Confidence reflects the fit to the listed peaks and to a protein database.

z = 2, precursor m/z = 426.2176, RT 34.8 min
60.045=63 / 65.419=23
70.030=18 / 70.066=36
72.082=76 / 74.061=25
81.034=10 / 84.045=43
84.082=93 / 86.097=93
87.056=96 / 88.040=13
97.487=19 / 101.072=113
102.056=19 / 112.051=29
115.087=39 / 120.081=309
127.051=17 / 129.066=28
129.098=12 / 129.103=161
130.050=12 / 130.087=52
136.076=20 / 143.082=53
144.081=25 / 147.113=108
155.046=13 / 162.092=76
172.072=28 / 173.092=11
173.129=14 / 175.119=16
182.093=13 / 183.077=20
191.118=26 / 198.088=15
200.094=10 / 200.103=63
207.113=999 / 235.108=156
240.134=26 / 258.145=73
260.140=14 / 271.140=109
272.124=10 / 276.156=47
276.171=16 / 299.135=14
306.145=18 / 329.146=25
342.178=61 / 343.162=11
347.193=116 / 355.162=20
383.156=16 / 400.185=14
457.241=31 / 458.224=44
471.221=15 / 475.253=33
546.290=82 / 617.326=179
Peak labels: 60.045 [a1], 84.045 [E-H2O immonium], 84.082 [K-NH3 immonium], 101.072 [Q immonium], 102.056 [E immonium], 115.087 [internal AA-CO], 120.081 [F immonium], 129.103 [y1-H2O], 130.087 [y1-NH3], 143.082 [internal AA], 147.113 [y1], 200.103 [internal AQ], 207.113 [a2], 235.108 [b2], 258.145 [y2-H2O], 271.140 [internal AAQ], 276.156 [y2], 306.145 [b3], 329.146 [internal QAE], 342.178 [internal AAQA], 347.193 [y3], 400.185 [internal AQAE], 457.241 [y4-H2O], 458.224 [y4-NH3], 475.253 [y4], 546.290 [y5], 617.326 [y6]
Putative peptide: SFAAQAEK
Match probability: 99%
Could also be: none
PTMs: none | Calculated mass: 850.4185 Da | Mass error: +2.5 ppm | Matched intensity: 77% | Bonds covered: 6 of 7 | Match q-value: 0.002 | Measured neutral mass: 850.421 Da | Residues the ladder does not order: S1-F2

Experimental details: The enzyme used for digestion was trypsin. MS instrument: Q Exactive | fragmentation: HCD.